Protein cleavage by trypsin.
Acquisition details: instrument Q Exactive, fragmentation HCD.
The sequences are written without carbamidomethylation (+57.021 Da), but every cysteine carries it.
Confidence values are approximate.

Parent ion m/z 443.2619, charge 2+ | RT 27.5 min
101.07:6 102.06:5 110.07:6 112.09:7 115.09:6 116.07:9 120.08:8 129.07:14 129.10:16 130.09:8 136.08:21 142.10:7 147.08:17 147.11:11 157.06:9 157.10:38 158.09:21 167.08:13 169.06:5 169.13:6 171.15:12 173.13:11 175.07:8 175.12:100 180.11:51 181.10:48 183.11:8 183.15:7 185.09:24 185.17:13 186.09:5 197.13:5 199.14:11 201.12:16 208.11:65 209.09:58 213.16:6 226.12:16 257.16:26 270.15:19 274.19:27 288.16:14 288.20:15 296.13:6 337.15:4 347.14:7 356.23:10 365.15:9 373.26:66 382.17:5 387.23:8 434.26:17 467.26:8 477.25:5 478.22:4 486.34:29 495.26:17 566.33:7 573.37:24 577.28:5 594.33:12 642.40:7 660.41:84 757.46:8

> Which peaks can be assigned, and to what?
y1+ (175.12) | y6+ (660.41) | y3+ (373.26) | b2-H2O+ (208.11) | b2-NH3+ (209.09) | int(PS-CO) (157.10) | y4+ (486.34) | y2+ (274.19) | y2-NH3+ (257.16) | y5+ (573.37) | int(PS) (185.09) | y1-NH3+ (158.09) | int(SSI-H2O) (270.15) | parent-H2O++ (434.26) | int(SS-CO) (147.08) | b5-H2O+ (495.26) | b2+ (226.12) | int(SI) (201.12) | int(SSI) (288.16) | int(PS-H2O) (167.08) | int(IV-CO) (185.17) | int(VV-CO) (171.15) | b6-H2O+ (594.33) | int(SI-CO) (173.13) | int(VV) (199.14) | y3-NH3+ (356.23) | int(SS-H2O) (157.06) | int(SS) (175.07) | int(SSIV) (387.23) | y7+ (757.46) | int(SI-H2O) (183.11) | imm. R-NH3 (112.09) | y6-H2O+ (642.40) | a1+ (101.07) | b3-NH3+ (296.13) | int(IV) (213.16) | b4-H2O+ (382.17)

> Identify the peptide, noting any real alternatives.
{"QPSSIVVR": "99%"}

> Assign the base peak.
m/z 175.12: y1+, the last residue (R), charge 1+.

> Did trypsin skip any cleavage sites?
None present.